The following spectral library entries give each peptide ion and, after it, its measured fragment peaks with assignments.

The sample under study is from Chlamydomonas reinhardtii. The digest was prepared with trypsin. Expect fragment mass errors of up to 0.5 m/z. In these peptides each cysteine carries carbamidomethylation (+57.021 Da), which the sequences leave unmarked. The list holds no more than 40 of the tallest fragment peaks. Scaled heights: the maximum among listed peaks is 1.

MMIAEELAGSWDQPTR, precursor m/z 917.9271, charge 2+
> [946.5, 1.00] <y8>
> [889.5, 0.69] <y7 or b8>
> [1017.6, 0.36] <y9>
> [947.5, 0.32] <y8 iso1>
> [1462.7, 0.30] <b13>
> [883.1, 0.30]
> [373.3, 0.28] <y3>
> [802.5, 0.26] <y6>
> [890.5, 0.23]
> [900.5, 0.22]
> [899.7, 0.20]
> [818.4, 0.18] <b7>
> [616.3, 0.17] <y5>
> [1130.7, 0.15] <y10>
> [1463.8, 0.15] <b13 iso1>
> [1018.6, 0.14] <y9 iso1>
> [1033.6, 0.14] <b10>
> [501.3, 0.13] <y4>
> [928.4, 0.12]
> [1334.6, 0.12] <b12>
> [1010.3, 0.10]
> [758.5, 0.10]
> [776.4, 0.10]
> [871.4, 0.10] <b8-H2O or y7-H2O>
> [891.6, 0.09]
> [906.1, 0.09]
> [905.1, 0.09]
> [1056.8, 0.09]
> [1201.7, 0.08] <b11-H2O>
> [1055.7, 0.08]
> [705.4, 0.08] <b6>
> [1259.7, 0.08] <y11>
> [1058.0, 0.08]
> [1128.1, 0.08]
> [1444.8, 0.07] <b13-H2O>
> [863.9, 0.07]
> [908.7, 0.06]
> [861.5, 0.06] <a8>
> [777.5, 0.06]
> [1388.8, 0.06] <y12>
Confidence: 0.99

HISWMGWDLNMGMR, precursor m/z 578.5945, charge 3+
> [449.9, 1.00] <b7^2>
> [608.3, 0.99] <y5>
> [686.5, 0.96] <b11^2>
> [563.8, 0.81] <b9^2>
> [836.4, 0.69] <y7>
> [712.4, 0.69] <b6>
> [363.1, 0.67] <y3>
> [561.0, 0.63]
> [655.4, 0.59] <b5>
> [494.2, 0.57] <y4>
> [721.4, 0.52] <y6>
> [564.4, 0.50]
> [569.0, 0.50]
> [620.8, 0.45] <b10^2>
> [435.8, 0.43]
> [492.6, 0.39]
> [738.1, 0.39]
> [566.7, 0.38]
> [1013.5, 0.37] <b8>
> [511.8, 0.36] <y8^2>
> [560.0, 0.35]
> [570.0, 0.29]
> [540.4, 0.29] <y9^2>
> [507.2, 0.28] <b8^2>
> [714.6, 0.27]
> [780.5, 0.26] <b13^2>
> [819.4, 0.25] <y7-NH3>
> [691.5, 0.25]
> [567.4, 0.25]
> [687.4, 0.24]
> [609.3, 0.24] <y5 iso1>
> [713.4, 0.24] <b6 iso1>
> [657.8, 0.23]
> [677.5, 0.21] <b11-H2O^2>
> [837.5, 0.21] <y7 iso1>
> [1014.4, 0.20] <b8 iso1>
> [377.4, 0.19]
> [898.4, 0.19] <b7>
> [619.9, 0.19]
> [361.2, 0.19] <y6^2>
Confidence: 0.99